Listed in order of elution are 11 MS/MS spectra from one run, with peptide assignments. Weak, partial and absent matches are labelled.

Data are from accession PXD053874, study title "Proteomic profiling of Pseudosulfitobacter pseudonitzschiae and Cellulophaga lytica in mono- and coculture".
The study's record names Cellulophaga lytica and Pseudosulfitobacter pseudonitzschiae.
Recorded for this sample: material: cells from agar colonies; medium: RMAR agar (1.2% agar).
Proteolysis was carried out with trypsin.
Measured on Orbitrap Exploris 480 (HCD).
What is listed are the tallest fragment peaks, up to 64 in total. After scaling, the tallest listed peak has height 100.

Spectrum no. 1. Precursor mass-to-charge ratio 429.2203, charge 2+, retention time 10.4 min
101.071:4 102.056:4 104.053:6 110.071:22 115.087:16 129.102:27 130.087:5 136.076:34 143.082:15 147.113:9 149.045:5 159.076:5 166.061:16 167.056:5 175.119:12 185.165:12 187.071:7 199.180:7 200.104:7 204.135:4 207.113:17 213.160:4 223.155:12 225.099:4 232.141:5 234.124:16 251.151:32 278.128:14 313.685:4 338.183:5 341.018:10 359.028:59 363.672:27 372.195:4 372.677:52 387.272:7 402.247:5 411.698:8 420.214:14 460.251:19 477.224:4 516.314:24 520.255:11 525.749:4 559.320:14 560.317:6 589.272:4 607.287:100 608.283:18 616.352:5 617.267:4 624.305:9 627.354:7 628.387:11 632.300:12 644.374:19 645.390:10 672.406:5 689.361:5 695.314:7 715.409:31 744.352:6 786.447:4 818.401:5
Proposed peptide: LHSIECR 75%
Explained peaks:
101.071 4 n/a
102.056 4 imm E
104.053 6 n/a
110.071 22 imm H
115.087 16 n/a
129.102 27 n/a
130.087 5 n/a
136.076 34 n/a
143.082 15 n/a
147.113 9 n/a
149.045 5 n/a
159.076 5 n/a
166.061 16 n/a
167.056 5 n/a
175.119 12 y1
185.165 12 n/a
187.071 7 n/a
199.180 7 n/a
200.104 7 n/a
204.135 4 n/a
207.113 17 n/a
213.160 4 n/a
223.155 12 a2
225.099 4 n/a
232.141 5 n/a
234.124 16 n/a
251.151 32 b2
278.128 14 y2
313.685 4 n/a
338.183 5 b3
341.018 10 n/a
359.028 59 n/a
363.672 27 y6-H2O^2
372.195 4 n/a
372.677 52 y6^2
387.272 7 n/a
402.247 5 n/a
411.698 8 n/a
420.214 14 prec-H2O^2
460.251 19 n/a
477.224 4 n/a
516.314 24 n/a
520.255 11 y4
525.749 4 n/a
559.320 14 n/a
560.317 6 n/a
589.272 4 y5-H2O
607.287 100 y5
608.283 18 n/a
616.352 5 n/a
617.267 4 n/a
624.305 9 n/a
627.354 7 n/a
628.387 11 n/a
632.300 12 n/a
644.374 19 n/a
645.390 10 n/a
672.406 5 n/a
689.361 5 n/a
695.314 7 n/a
715.409 31 n/a
744.352 6 y6
786.447 4 n/a
818.401 5 n/a

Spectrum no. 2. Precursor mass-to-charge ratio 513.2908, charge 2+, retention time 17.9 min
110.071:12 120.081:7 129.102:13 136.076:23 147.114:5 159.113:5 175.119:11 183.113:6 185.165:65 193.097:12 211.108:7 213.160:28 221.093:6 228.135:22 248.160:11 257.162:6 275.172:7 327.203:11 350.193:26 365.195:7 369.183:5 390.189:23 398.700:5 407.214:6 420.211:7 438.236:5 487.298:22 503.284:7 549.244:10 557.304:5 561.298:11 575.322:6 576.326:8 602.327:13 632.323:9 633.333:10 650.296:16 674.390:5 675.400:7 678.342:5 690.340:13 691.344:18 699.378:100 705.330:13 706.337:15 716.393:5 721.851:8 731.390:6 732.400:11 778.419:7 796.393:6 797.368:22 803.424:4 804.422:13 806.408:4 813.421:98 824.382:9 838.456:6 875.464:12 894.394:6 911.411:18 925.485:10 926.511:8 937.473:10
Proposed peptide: VINPDVNVR 99%
Theoretical neutral mass: 1024.5665 Da
Explained peaks:
110.071 12 n/a
120.081 7 n/a
129.102 13 n/a
136.076 23 n/a
147.114 5 n/a
159.113 5 n/a
175.119 11 y1
183.113 6 n/a
185.165 65 a2
193.097 12 n/a
211.108 7 n/a
213.160 28 b2
221.093 6 n/a
228.135 22 int(IN)
248.160 11 n/a
257.162 6 y2-NH3
275.172 7 n/a
327.203 11 b3
350.193 26 y6^2
365.195 7 n/a
369.183 5 n/a
390.189 23 n/a
398.700 5 y7-NH3^2
407.214 6 y7^2
420.211 7 n/a
438.236 5 n/a
487.298 22 y4
503.284 7 n/a
549.244 10 n/a
557.304 5 n/a
561.298 11 n/a
575.322 6 n/a
576.326 8 n/a
602.327 13 y5
632.323 9 n/a
633.333 10 n/a
650.296 16 n/a
674.390 5 n/a
675.400 7 n/a
678.342 5 n/a
690.340 13 n/a
691.344 18 n/a
699.378 100 y6
705.330 13 n/a
706.337 15 n/a
716.393 5 n/a
721.851 8 n/a
731.390 6 n/a
732.400 11 n/a
778.419 7 n/a
796.393 6 y7-NH3
797.368 22 n/a
803.424 4 n/a
804.422 13 n/a
806.408 4 n/a
813.421 98 y7
824.382 9 n/a
838.456 6 n/a
875.464 12 n/a
894.394 6 n/a
911.411 18 n/a
925.485 10 n/a
926.511 8 y8
937.473 10 n/a

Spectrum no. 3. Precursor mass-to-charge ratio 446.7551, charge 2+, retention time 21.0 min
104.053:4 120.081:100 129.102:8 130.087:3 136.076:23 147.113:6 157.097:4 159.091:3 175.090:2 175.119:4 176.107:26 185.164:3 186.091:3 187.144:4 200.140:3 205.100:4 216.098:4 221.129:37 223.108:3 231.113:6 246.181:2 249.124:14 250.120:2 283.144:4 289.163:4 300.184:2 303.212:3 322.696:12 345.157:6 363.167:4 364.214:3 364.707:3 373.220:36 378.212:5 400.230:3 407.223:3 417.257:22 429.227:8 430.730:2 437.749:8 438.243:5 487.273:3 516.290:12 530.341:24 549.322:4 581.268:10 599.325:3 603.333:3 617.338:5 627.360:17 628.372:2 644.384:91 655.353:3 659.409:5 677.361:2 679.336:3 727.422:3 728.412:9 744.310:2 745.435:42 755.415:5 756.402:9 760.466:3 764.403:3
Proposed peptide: FTNINRK 99%
Theoretical neutral mass: 891.4926 Da
Explained peaks:
104.053 4 n/a
120.081 100 imm F
129.102 8 y1-H2O
130.087 3 y1-NH3
136.076 23 n/a
147.113 6 y1
157.097 4 n/a
159.091 3 n/a
175.090 2 n/a
175.119 4 n/a
176.107 26 n/a
185.164 3 n/a
186.091 3 n/a
187.144 4 n/a
200.140 3 n/a
205.100 4 n/a
216.098 4 int(TN)
221.129 37 a2
223.108 3 n/a
231.113 6 b2-H2O
246.181 2 n/a
249.124 14 b2
250.120 2 n/a
283.144 4 n/a
289.163 4 n/a
300.184 2 n/a
303.212 3 y2
322.696 12 y5^2
345.157 6 b3-H2O
363.167 4 b3
364.214 3 y6-H2O^2
364.707 3 y6-NH3^2
373.220 36 y6^2
378.212 5 n/a
400.230 3 y3-NH3
407.223 3 n/a
417.257 22 y3
429.227 8 n/a
430.730 2 n/a
437.749 8 prec-H2O^2
438.243 5 prec-NH3^2
487.273 3 n/a
516.290 12 n/a
530.341 24 y4
549.322 4 n/a
581.268 10 n/a
599.325 3 n/a
603.333 3 n/a
617.338 5 n/a
627.360 17 y5-NH3
628.372 2 n/a
644.384 91 y5
655.353 3 n/a
659.409 5 n/a
677.361 2 n/a
679.336 3 n/a
727.422 3 y6-H2O
728.412 9 y6-NH3
744.310 2 n/a
745.435 42 y6
755.415 5 n/a
756.402 9 n/a
760.466 3 n/a
764.403 3 n/a

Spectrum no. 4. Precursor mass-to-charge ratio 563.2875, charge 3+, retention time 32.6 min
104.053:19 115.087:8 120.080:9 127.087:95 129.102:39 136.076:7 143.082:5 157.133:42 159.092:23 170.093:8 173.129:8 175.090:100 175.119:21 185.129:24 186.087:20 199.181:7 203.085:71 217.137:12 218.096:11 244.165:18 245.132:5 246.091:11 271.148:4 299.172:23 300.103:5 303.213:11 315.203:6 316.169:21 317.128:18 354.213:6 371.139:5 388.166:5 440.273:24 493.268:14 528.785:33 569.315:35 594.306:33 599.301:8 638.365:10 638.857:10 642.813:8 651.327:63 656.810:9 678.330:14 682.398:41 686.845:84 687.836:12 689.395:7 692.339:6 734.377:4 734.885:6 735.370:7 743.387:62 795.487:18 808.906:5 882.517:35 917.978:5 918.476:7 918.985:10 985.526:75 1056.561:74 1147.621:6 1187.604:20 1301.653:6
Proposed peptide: AMLANMACSLIEHKR 90%
Explained peaks:
104.053 19 imm M
115.087 8 n/a
120.080 9 n/a
127.087 95 n/a
129.102 39 n/a
136.076 7 n/a
143.082 5 n/a
157.133 42 int(LA-CO)
159.092 23 n/a
170.093 8 n/a
173.129 8 n/a
175.090 100 a2
175.119 21 y1
185.129 24 int(LA)
186.087 20 int(AN)
199.181 7 n/a
203.085 71 b2
217.137 12 int(ML-CO)
218.096 11 int(NM-CO)
244.165 18 n/a
245.132 5 int(ML)
246.091 11 int(NM)
271.148 4 n/a
299.172 23 int(LAN)
300.103 5 n/a
303.213 11 y2
315.203 6 n/a
316.169 21 b3
317.128 18 int(ANM)
354.213 6 n/a
371.139 5 n/a
388.166 5 int(ANMA)
440.273 24 y3
493.268 14 y8^2
528.785 33 y9^2
569.315 35 y4
594.306 33 y10^2
599.301 8 n/a
638.365 10 n/a
638.857 10 n/a
642.813 8 y11-NH3^2
651.327 63 y11^2
656.810 9 n/a
678.330 14 y12-NH3^2
682.398 41 y5
686.845 84 y12^2
687.836 12 n/a
689.395 7 n/a
692.339 6 n/a
734.377 4 y13-H2O^2
734.885 6 n/a
735.370 7 n/a
743.387 62 y13^2
795.487 18 y6
808.906 5 y14^2
882.517 35 y7
917.978 5 n/a
918.476 7 n/a
918.985 10 n/a
985.526 75 y8
1056.561 74 y9
1147.621 6 n/a
1187.604 20 y10
1301.653 6 y11

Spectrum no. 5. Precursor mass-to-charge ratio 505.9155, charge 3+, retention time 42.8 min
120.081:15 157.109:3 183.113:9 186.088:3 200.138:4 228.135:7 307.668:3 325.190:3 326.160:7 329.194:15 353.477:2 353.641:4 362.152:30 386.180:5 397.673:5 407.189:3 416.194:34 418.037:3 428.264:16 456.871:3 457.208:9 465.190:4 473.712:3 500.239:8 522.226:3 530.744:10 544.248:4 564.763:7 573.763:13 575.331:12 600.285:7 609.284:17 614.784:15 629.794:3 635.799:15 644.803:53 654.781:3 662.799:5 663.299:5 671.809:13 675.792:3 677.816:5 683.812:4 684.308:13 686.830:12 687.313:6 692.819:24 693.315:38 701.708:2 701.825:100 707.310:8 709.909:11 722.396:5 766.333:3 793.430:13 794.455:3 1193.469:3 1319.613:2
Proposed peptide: INAASLDAFFVGPR with a calcium ion in place of two protons (+37.947 Da) (unlocalised) 90%
Explained peaks:
120.081 15 imm F
157.109 3 y1-H2O
183.113 9 n/a
186.088 3 int(NA)
200.138 4 a2
228.135 7 b2
307.668 3 n/a
325.190 3 n/a
326.160 7 n/a
329.194 15 y3
353.477 2 n/a
353.641 4 n/a
362.152 30 n/a
386.180 5 n/a
397.673 5 n/a
407.189 3 n/a
416.194 34 n/a
418.037 3 n/a
428.264 16 y4
456.871 3 n/a
457.208 9 n/a
465.190 4 y8-NH3^2
473.712 3 y8^2
500.239 8 prec-NH3^3
522.226 3 n/a
530.744 10 n/a
544.248 4 n/a
564.763 7 y10-H2O^2
573.763 13 y10^2
575.331 12 y5
600.285 7 y11-H2O^2
609.284 17 y11^2
614.784 15 n/a
629.794 3 n/a
635.799 15 y12-H2O^2
644.803 53 y12^2
654.781 3 n/a
662.799 5 n/a
663.299 5 n/a
671.809 13 n/a
675.792 3 n/a
677.816 5 n/a
683.812 4 n/a
684.308 13 n/a
686.830 12 n/a
687.313 6 n/a
692.819 24 y13-H2O^2
693.315 38 y13-NH3^2
701.708 2 n/a
701.825 100 y13^2
707.310 8 n/a
709.909 11 n/a
722.396 5 y6
766.333 3 n/a
793.430 13 y7
794.455 3 n/a
1193.469 3 n/a
1319.613 2 n/a

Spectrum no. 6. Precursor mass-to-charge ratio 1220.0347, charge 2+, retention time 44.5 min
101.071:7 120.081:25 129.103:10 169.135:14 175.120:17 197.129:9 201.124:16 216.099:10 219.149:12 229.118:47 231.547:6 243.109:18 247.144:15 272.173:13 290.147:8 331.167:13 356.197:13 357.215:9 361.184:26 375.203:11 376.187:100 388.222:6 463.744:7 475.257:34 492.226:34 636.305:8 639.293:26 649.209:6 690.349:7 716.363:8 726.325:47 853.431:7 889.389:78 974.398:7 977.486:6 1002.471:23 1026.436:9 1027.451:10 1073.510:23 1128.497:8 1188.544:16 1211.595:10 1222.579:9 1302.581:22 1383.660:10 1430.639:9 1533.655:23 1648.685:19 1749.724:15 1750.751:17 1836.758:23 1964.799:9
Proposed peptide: DIFVQSTDCQNDAIYSFMADR 90%
Explained peaks:
101.071 7 imm Q
120.081 25 imm F
129.103 10 n/a
169.135 14 n/a
175.120 17 y1
197.129 9 n/a
201.124 16 a2
216.099 10 int(QS)
219.149 12 int(FV-CO)
229.118 47 b2
231.547 6 n/a
243.109 18 int(QN)
247.144 15 int(FV)
272.173 13 n/a
290.147 8 y2
331.167 13 n/a
356.197 13 n/a
357.215 9 n/a
361.184 26 y3
375.203 11 int(FVQ)
376.187 100 b3
388.222 6 n/a
463.744 7 n/a
475.257 34 b4
492.226 34 y4
636.305 8 n/a
639.293 26 y5
649.209 6 n/a
690.349 7 b6
716.363 8 n/a
726.325 47 y6
853.431 7 n/a
889.389 78 y7
974.398 7 y17-NH3^2
977.486 6 n/a
1002.471 23 y8
1026.436 9 n/a
1027.451 10 n/a
1073.510 23 y9
1128.497 8 n/a
1188.544 16 y10
1211.595 10 n/a
1222.579 9 n/a
1302.581 22 y11
1383.660 10 n/a
1430.639 9 y12
1533.655 23 y13
1648.685 19 y14
1749.724 15 y15
1750.751 17 n/a
1836.758 23 y16
1964.799 9 y17

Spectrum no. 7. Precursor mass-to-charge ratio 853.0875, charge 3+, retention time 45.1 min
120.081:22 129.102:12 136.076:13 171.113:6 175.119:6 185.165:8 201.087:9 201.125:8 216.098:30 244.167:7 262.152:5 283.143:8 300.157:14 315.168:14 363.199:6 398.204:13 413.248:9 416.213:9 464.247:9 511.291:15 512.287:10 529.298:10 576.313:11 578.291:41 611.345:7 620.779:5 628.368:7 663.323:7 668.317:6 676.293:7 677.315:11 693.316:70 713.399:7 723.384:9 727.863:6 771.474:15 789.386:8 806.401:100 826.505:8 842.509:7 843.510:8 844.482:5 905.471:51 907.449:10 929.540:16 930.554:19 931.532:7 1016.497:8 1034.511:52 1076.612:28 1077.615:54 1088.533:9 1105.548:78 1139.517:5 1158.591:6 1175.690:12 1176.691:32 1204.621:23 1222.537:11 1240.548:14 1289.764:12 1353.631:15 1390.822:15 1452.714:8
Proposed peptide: GNKLYFGDDETLVAEVIDNTTSR 99%
Theoretical neutral mass: 2556.2344 Da
Explained peaks:
120.081 22 imm F
129.102 12 n/a
136.076 13 imm Y
171.113 6 int(VA)
175.119 6 y1
185.165 8 n/a
201.087 9 int(AE)
201.125 8 n/a
216.098 30 int(NT)
244.167 7 n/a
262.152 5 y2
283.143 8 b3-NH3
300.157 14 int(VAE)
315.168 14 n/a
363.199 6 y3
398.204 13 n/a
413.248 9 b4
416.213 9 n/a
464.247 9 y4
511.291 15 n/a
512.287 10 n/a
529.298 10 n/a
576.313 11 b5
578.291 41 y5
611.345 7 n/a
620.779 5 b11^2
628.368 7 n/a
663.323 7 n/a
668.317 6 b12-H2O^2
676.293 7 y6-NH3
677.315 11 b12^2
693.316 70 y6
713.399 7 n/a
723.384 9 b6
727.863 6 n/a
771.474 15 n/a
789.386 8 n/a
806.401 100 y7
826.505 8 n/a
842.509 7 n/a
843.510 8 n/a
844.482 5 n/a
905.471 51 y8
907.449 10 n/a
929.540 16 n/a
930.554 19 n/a
931.532 7 n/a
1016.497 8 y9-H2O
1034.511 52 y9
1076.612 28 n/a
1077.615 54 n/a
1088.533 9 y10-NH3
1105.548 78 y10
1139.517 5 n/a
1158.591 6 n/a
1175.690 12 n/a
1176.691 32 n/a
1204.621 23 y11
1222.537 11 b11-H2O
1240.548 14 b11
1289.764 12 n/a
1353.631 15 b12
1390.822 15 n/a
1452.714 8 b13

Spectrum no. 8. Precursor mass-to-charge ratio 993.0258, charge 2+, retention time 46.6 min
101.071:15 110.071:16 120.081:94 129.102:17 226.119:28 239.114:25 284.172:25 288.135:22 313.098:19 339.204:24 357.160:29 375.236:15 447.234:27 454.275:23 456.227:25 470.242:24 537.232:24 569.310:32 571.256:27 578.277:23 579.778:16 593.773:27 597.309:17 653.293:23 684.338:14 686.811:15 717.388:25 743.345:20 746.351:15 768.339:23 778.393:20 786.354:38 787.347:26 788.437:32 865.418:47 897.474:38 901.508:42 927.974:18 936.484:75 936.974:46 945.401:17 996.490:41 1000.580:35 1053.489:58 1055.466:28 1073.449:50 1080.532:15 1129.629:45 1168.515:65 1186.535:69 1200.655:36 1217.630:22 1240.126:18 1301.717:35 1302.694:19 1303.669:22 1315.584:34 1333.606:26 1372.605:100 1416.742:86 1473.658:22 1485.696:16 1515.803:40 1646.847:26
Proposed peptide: IPQMVDTAEVLANLDLSR 99%
Theoretical neutral mass: 1984.0299 Da
Explained peaks:
101.071 15 imm Q
110.071 16 n/a
120.081 94 n/a
129.102 17 n/a
226.119 28 n/a
239.114 25 n/a
284.172 25 n/a
288.135 22 n/a
313.098 19 n/a
339.204 24 b3
357.160 29 int(PQM)
375.236 15 y3
447.234 27 n/a
454.275 23 n/a
456.227 25 int(PQMV)
470.242 24 b4
537.232 24 n/a
569.310 32 b5
571.256 27 int(PQMVD)
578.277 23 n/a
579.778 16 n/a
593.773 27 n/a
597.309 17 n/a
653.293 23 n/a
684.338 14 b6
686.811 15 n/a
717.388 25 y6
743.345 20 n/a
746.351 15 n/a
768.339 23 n/a
778.393 20 n/a
786.354 38 n/a
787.347 26 n/a
788.437 32 y7
865.418 47 n/a
897.474 38 n/a
901.508 42 y8
927.974 18 y17-NH3^2
936.484 75 y17^2
936.974 46 n/a
945.401 17 n/a
996.490 41 n/a
1000.580 35 y9
1053.489 58 n/a
1055.466 28 n/a
1073.449 50 n/a
1080.532 15 n/a
1129.629 45 y10
1168.515 65 n/a
1186.535 69 n/a
1200.655 36 y11
1217.630 22 n/a
1240.126 18 n/a
1301.717 35 y12
1302.694 19 n/a
1303.669 22 n/a
1315.584 34 n/a
1333.606 26 n/a
1372.605 100 n/a
1416.742 86 y13
1473.658 22 n/a
1485.696 16 n/a
1515.803 40 y14
1646.847 26 y15

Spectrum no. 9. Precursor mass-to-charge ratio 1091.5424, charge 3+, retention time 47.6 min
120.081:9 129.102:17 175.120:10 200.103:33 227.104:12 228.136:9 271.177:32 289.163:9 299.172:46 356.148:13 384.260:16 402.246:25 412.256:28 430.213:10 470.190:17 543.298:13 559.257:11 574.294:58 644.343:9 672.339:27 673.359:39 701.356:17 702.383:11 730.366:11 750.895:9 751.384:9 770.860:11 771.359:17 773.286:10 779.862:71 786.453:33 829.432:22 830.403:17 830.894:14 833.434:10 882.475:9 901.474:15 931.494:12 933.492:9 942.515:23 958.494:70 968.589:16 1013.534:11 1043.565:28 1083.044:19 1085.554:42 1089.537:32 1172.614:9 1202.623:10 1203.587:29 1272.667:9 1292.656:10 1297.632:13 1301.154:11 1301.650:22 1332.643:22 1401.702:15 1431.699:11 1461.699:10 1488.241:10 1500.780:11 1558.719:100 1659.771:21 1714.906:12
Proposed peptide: AGAVIMEPIMKMEVLTPEENMGDIVGDLNR 99%
Theoretical neutral mass: 3271.5961 Da
Explained peaks:
120.081 9 n/a
129.102 17 n/a
175.120 10 y1
200.103 33 b3
227.104 12 int(EP)
228.136 9 int(LN)
271.177 32 a4
289.163 9 y2
299.172 46 b4
356.148 13 int(PEE)
384.260 16 a5
402.246 25 y3
412.256 28 b5
430.213 10 n/a
470.190 17 int(PEEN)
543.298 13 b6
559.257 11 n/a
574.294 58 y5
644.343 9 a7
672.339 27 b7
673.359 39 y6
701.356 17 b13^2
702.383 11 n/a
730.366 11 int(PIMKME)
750.895 9 b14^2
751.384 9 b8-H2O
770.860 11 y14-H2O^2
771.359 17 y14-NH3^2
773.286 10 n/a
779.862 71 y14^2
786.453 33 y7
829.432 22 n/a
830.403 17 n/a
830.894 14 n/a
833.434 10 n/a
882.475 9 b9
901.474 15 y8
931.494 12 n/a
933.492 9 n/a
942.515 23 n/a
958.494 70 y9
968.589 16 n/a
1013.534 11 b10
1043.565 28 n/a
1083.044 19 n/a
1085.554 42 prec-H2O^3
1089.537 32 y10
1172.614 9 n/a
1202.623 10 n/a
1203.587 29 y11
1272.667 9 b12
1292.656 10 n/a
1297.632 13 n/a
1301.154 11 y23^2
1301.650 22 y23^2 iso1
1332.643 22 y12
1401.702 15 b13
1431.699 11 n/a
1461.699 10 n/a
1488.241 10 n/a
1500.780 11 b14
1558.719 100 y14
1659.771 21 y15
1714.906 12 b16

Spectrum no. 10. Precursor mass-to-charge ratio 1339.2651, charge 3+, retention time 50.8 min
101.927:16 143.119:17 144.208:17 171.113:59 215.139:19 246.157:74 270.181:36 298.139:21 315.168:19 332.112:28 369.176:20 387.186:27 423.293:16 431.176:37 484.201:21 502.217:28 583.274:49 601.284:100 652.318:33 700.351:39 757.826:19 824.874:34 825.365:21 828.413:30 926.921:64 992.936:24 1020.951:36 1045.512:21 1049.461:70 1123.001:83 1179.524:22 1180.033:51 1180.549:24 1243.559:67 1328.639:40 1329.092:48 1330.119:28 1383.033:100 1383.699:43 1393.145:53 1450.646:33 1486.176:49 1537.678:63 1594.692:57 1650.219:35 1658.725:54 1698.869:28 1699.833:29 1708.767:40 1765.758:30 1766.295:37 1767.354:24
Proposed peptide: VAVSEDVQNCADEGIQIFGGMGFSEETPMEAAWRDAR 90%
Explained peaks:
101.927 16 n/a
143.119 17 a2
144.208 17 n/a
171.113 59 b2
215.139 19 n/a
246.157 74 y2
270.181 36 b3
298.139 21 n/a
315.168 19 n/a
332.112 28 int(SED)
369.176 20 n/a
387.186 27 int(AVSE)
423.293 16 n/a
431.176 37 int(VSED)
484.201 21 n/a
502.217 28 n/a
583.274 49 b6-H2O
601.284 100 b6
652.318 33 y11^2
700.351 39 b7
757.826 19 n/a
824.874 34 y14^2
825.365 21 n/a
828.413 30 b8
926.921 64 y16^2
992.936 24 n/a
1020.951 36 y18^2
1045.512 21 n/a
1049.461 70 y19^2
1123.001 83 y20^2
1179.524 22 y21^2
1180.033 51 y21^2 iso1
1180.549 24 n/a
1243.559 67 y22^2
1328.639 40 y24^2
1329.092 48 n/a
1330.119 28 n/a
1383.033 100 n/a
1383.699 43 n/a
1393.145 53 y25^2
1450.646 33 y26^2
1486.176 49 y27^2
1537.678 63 y28^2
1594.692 57 y29^2
1650.219 35 y30-NH3^2
1658.725 54 b16
1698.869 28 n/a
1699.833 29 n/a
1708.767 40 n/a
1765.758 30 y32^2
1766.295 37 n/a
1767.354 24 n/a

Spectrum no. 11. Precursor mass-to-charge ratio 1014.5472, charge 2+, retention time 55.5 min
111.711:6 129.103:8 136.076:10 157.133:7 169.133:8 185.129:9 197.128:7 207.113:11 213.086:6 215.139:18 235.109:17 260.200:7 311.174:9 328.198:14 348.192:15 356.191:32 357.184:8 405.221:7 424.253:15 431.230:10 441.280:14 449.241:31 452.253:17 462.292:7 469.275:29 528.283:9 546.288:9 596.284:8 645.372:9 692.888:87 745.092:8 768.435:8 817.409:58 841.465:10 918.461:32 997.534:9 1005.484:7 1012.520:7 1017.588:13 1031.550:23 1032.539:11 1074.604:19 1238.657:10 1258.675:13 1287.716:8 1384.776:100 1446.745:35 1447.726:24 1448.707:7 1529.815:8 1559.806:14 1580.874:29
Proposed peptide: IAGNIIGMNLITPQTSAEGK 90%
Theoretical neutral mass: 2027.0721 Da
Explained peaks:
111.711 6 n/a
129.103 8 y1-H2O
136.076 10 n/a
157.133 7 a2
169.133 8 n/a
185.129 9 b2
197.128 7 n/a
207.113 11 n/a
213.086 6 n/a
215.139 18 n/a
235.109 17 n/a
260.200 7 n/a
311.174 9 n/a
328.198 14 a4
348.192 15 n/a
356.191 32 b4
357.184 8 n/a
405.221 7 n/a
424.253 15 n/a
431.230 10 n/a
441.280 14 a5
449.241 31 n/a
452.253 17 b5-NH3
462.292 7 n/a
469.275 29 b5
528.283 9 n/a
546.288 9 n/a
596.284 8 n/a
645.372 9 n/a
692.888 87 n/a
745.092 8 n/a
768.435 8 n/a
817.409 58 y8
841.465 10 n/a
918.461 32 y9
997.534 9 b10
1005.484 7 n/a
1012.520 7 n/a
1017.588 13 n/a
1031.550 23 y10
1032.539 11 n/a
1074.604 19 n/a
1238.657 10 n/a
1258.675 13 y12
1287.716 8 n/a
1384.776 100 n/a
1446.745 35 y14
1447.726 24 n/a
1448.707 7 n/a
1529.815 8 n/a
1559.806 14 y15
1580.874 29 n/a